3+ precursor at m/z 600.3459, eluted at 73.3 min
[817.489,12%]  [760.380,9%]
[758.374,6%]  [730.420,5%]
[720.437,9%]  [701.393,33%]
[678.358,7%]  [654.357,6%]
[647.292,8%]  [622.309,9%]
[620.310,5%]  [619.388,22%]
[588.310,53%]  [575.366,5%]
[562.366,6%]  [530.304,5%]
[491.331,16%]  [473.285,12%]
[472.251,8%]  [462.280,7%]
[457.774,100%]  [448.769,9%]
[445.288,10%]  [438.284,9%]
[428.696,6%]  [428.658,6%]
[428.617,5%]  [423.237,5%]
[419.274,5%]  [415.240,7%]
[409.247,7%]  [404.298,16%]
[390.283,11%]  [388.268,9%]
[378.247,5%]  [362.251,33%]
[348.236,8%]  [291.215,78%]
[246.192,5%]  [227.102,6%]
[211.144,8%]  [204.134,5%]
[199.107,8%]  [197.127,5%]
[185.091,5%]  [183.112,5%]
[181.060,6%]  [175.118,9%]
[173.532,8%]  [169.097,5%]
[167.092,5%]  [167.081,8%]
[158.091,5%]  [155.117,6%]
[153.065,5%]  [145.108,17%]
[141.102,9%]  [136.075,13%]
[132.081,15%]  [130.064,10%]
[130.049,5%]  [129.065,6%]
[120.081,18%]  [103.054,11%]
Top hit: (itraq4)-TGGLDLPSPPTGASLK(itraq4)
Match confidence: firm, 99%
Explained intensity: 56%; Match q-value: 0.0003; Protein: Procollagen C-endopeptidase enhancer 1 (PCOLCE, Q15113); Protein positions: 366-381; Species: Homo sapiens
What each peak is:
* 129.065 = internal GA
* 145.108 = intact tag
* 167.081 = internal PS-H2O
* 185.091 = internal PS
* 199.107 = internal PT
* 211.144 = internal LP
* 291.215 = y1
* 404.298 = y2
* 409.247 = y7++
* 445.288 = a4
* 448.769 = y8-H2O++
* 457.774 = y8++
* 473.285 = b4
* 491.331 = y3
* 562.366 = y4
* 588.310 = b5
* 619.388 = y5
* 701.393 = b6
* 720.437 = y6
* 817.489 = y7

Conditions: Species: Homo sapiens. The sample: material: brain vessel tissue; groups in itraq mix: control and three intracranial aneurysm subgroups (pooled). The peptides come from proteins digested with trypsin. Peptides were fragmented with HCD and the spectra were recorded on LTQ Orbitrap.